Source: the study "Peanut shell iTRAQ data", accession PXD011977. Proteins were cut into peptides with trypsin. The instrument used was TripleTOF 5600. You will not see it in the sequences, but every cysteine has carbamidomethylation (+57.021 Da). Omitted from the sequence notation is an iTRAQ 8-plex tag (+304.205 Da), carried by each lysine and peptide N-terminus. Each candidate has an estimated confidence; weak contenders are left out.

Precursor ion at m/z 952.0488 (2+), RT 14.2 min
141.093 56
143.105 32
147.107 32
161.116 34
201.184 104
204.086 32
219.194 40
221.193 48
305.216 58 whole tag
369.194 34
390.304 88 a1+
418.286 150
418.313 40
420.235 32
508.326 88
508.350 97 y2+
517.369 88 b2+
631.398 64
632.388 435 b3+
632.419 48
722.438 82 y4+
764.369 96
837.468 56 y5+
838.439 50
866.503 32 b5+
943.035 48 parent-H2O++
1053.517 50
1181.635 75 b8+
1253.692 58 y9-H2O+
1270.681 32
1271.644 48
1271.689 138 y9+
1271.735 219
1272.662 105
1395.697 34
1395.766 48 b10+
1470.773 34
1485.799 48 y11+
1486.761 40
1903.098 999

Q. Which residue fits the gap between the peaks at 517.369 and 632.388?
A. A residue mass of 115.027, that of aspartate (D), matches the observed gap of 115.019.

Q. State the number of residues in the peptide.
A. Its length is 12 residues.

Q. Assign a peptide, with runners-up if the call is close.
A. IVDPHTVDVDGK, 99%

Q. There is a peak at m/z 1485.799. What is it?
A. At m/z 1485.799: y11+, corresponding to the last 11 residues (VDPHTVDVDGK), charge 1+.

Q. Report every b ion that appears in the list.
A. b2, b3, b5, b8 and b10.

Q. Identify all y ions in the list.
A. y2, y4, y5, y9 and y11.

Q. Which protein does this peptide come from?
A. Glutathione reductase (Ahy_B06g079905, A0A444YGG9), residues 355 to 366 (other genes whose proteins hold it: 1).